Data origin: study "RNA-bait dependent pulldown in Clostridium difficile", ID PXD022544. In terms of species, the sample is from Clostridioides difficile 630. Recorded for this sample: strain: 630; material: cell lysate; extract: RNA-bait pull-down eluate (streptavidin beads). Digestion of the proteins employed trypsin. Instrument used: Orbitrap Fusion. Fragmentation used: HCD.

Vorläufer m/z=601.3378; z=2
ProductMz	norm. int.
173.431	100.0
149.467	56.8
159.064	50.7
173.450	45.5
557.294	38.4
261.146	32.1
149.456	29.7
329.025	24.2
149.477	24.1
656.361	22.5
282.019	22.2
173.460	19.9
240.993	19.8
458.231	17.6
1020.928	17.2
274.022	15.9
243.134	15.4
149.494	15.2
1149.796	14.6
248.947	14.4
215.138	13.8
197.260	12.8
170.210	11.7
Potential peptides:
1) (+42.01)-TVASGVVATIIE (prob. 0.35)
Precursor neutral mass: 1200.661 Da
Peaks accounted for: y2 (261.146) | b2 (243.134) | b6 (557.294) | b7 (656.361) | a2 (215.138)